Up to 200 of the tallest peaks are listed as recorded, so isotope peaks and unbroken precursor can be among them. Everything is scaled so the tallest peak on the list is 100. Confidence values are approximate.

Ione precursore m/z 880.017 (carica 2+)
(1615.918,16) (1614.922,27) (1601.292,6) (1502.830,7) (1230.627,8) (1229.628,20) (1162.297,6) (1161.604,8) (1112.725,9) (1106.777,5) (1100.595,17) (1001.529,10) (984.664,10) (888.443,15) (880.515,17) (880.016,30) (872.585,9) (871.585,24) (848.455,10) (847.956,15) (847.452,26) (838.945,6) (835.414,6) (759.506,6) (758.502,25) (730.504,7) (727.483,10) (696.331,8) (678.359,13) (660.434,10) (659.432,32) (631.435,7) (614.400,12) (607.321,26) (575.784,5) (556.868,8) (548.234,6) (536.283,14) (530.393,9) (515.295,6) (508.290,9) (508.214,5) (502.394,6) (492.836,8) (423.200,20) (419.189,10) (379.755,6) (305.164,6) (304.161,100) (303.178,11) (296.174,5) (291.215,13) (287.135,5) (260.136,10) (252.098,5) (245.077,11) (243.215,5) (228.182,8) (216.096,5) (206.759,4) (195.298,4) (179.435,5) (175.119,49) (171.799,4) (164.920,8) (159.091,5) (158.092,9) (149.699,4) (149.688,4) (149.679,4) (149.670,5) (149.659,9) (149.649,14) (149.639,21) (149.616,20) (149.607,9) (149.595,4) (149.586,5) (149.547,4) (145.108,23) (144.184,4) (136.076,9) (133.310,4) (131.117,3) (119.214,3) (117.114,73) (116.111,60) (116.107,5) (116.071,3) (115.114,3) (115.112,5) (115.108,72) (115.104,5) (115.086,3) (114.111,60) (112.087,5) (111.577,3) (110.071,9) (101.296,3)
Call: [iTRAQ4plex]-LK[iTRAQ4plex]EVLLQVEDER
Match confidence: 99%
Modifications: an iTRAQ 4-plex tag on the N-terminus and an iTRAQ 4-plex tag on K2; Chemical formula: C72[13C]6H135N19[15N]2O24; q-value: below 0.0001; Protein match: Myosin-11 (Myh11, O08638); Taxon: Mus musculus; Precursor neutral mass: 1758.019 Da; Stretches of unproven order: L1-K2
Annotated peaks: 304.161 -> y2, 117.114 -> reporter, 115.108 -> reporter, 116.111 -> reporter, 114.111 -> reporter, 175.119 -> y1, 659.432 -> b3, 880.016 -> precursor^2+, 758.502 -> b4, 871.585 -> b5, 145.108 -> whole tag, 1229.628 -> y10, 880.515 -> precursor^2+ M+1, 1100.595 -> y9, 888.443 -> y7, 614.400 -> int K[iTRAQ4plex]EVL, 245.077 -> int ED, 419.189 -> y3, 984.664 -> b6, 1001.529 -> y8, 660.434 -> b3 M+1, 530.393 -> b2, 1112.725 -> b7, 158.092 -> y1-NH3, 872.585 -> b5 M+1, 556.868 -> b7^2+, 1230.627 -> y10 M+1, 492.836 -> b6^2+, 631.435 -> a3, 730.504 -> a4, 548.234 -> y4, 502.394 -> a2, 305.164 -> y2 M+1, 759.506 -> b4 M+1, 115.104 -> reporter, 287.135 -> y2-NH3, 115.112 -> reporter, 112.087 -> immonium R-NH3, 116.107 -> reporter, 115.114 -> reporter

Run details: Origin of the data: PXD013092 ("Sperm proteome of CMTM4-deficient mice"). Sample species: Mus musculus. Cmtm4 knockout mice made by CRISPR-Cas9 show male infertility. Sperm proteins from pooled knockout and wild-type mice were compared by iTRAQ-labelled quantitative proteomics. Conditions of this sample: material: sperm; itraq mix: Cmtm4 knockout and wild type. The protease here was trypsin. Measurements were performed with Q Exactive as the instrument.